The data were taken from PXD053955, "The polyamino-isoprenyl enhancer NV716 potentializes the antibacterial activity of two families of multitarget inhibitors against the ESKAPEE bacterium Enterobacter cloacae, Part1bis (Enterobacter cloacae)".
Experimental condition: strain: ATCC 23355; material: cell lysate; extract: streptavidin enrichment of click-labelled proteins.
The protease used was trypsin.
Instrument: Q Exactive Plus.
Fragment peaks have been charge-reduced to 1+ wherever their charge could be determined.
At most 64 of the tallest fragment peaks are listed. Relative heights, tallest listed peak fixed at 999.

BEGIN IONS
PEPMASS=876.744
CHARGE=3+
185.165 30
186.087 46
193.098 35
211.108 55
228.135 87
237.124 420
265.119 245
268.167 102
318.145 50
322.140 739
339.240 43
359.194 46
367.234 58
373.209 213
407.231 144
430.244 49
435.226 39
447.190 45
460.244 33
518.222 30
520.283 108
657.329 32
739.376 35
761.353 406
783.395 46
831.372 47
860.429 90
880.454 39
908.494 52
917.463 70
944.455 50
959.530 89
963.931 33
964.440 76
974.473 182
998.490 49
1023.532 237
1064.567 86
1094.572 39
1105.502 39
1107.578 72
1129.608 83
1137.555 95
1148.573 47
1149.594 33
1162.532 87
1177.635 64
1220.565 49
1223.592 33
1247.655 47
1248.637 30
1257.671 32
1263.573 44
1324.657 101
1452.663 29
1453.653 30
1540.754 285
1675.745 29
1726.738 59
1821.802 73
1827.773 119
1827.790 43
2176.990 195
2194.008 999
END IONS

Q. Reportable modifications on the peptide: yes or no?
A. Yes. The peptide carries the following: carbamidomethylation on C11.

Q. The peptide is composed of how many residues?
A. 23 residues long.

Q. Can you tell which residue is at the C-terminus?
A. Lysine [K].

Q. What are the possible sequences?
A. TYGLPGIVTNC(cam)SNNYGPYHFPEK (prob. 0.99)

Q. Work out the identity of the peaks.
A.
237.124 → a2
265.119 → b2
268.167 → GLP internal
318.145 → YGP internal
322.140 → b3
367.234 → PGIV internal
373.209 → y3
407.231 → a4
435.226 → b4
520.283 → y4
657.329 → y5
917.463 → y7
963.931 → y16++
974.473 → y8
1137.555 → y9
1452.663 → y12
1726.738 → y14
1827.773 → y15
2176.990 → y19-NH3
2194.008 → y19